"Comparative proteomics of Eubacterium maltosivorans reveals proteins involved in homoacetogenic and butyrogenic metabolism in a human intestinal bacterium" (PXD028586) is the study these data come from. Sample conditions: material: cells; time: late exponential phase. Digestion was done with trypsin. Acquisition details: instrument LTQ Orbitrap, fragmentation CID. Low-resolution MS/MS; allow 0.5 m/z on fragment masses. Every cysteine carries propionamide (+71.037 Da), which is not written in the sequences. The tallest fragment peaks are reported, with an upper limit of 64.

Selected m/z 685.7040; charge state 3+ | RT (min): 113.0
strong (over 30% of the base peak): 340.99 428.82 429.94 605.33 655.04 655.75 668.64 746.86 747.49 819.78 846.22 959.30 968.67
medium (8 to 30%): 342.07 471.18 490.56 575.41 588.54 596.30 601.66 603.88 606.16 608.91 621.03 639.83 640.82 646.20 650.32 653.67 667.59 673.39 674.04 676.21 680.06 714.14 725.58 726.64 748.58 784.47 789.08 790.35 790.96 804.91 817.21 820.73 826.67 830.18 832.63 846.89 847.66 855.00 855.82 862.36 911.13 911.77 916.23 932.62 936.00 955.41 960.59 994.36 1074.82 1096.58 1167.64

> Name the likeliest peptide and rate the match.
SFIKEYAEKLVTAEEAVK - almost certain, 99%

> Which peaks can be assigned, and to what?
y12+++ = 429.94, y5 = 575.41, b5 or b10++ = 605.33, y11++ = 608.91, y6 = 646.20, b11++ = 655.04, y7 = 747.49, y7 isotope = 748.58, y14++ = 790.35, y8 = 846.22, y16++ = 911.13, y9 = 959.30, b9 = 1096.58